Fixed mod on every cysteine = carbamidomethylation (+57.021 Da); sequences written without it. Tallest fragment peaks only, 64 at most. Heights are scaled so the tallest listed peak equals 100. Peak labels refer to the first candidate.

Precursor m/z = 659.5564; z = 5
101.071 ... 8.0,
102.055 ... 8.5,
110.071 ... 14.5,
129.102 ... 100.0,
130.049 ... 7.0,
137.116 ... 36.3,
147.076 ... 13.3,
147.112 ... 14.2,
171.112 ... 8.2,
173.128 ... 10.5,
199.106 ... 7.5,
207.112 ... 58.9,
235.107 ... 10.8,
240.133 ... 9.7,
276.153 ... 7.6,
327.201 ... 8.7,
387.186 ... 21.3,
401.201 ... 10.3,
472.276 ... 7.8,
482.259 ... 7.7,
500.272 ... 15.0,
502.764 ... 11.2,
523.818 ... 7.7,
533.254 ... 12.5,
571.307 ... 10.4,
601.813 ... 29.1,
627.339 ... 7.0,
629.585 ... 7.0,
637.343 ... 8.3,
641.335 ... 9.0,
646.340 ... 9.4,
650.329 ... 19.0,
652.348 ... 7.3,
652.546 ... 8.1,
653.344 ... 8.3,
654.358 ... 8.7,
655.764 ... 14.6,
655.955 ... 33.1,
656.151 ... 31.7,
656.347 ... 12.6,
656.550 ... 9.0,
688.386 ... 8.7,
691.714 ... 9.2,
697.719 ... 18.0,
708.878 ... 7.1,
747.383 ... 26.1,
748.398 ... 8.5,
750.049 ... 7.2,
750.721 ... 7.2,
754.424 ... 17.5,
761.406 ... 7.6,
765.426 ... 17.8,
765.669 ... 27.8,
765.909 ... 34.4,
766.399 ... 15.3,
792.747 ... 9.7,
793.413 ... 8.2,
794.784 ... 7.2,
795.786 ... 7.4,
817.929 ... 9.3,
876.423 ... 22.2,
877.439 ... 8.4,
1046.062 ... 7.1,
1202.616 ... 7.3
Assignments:
147.112,y1
276.153,y2
533.254,y4
646.340,y5
747.383,y6
876.423,y7
502.764,y8++
1202.616,y10
601.813,y10++
708.878,y12++
765.909,y13++
235.107,b2
523.818,b9++
817.929,b14++
1046.062,b18++
697.719,b18+++
129.102,y1-H2O
387.186,y3-NH3
207.112,a2
655.955,precursor-NH3^5
327.201,int PTK
472.276,int KETI
101.071,imm. Q
102.055,imm. E
656.151,precursor-NH3^5 M+1
656.347,precursor-NH3^5 M+2
656.550,precursor-NH3^5 M+3
Candidate peptides:
- SFDKAKLKKTETQEKNTLPTKETIEQEK isolated at M+1, probability 0.90
Modified residues: none
Molecular formula: C143H242N38O50
Share of listed intensity explained: 56%
Cleavages seen: 13 of 27

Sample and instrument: Species sampled: Homo sapiens. The sample: material: cell lysate; method: SILAC, Q Exactive; silac pair: MCF-10A vs MCF-7. Fragmentation was carried out by HCD.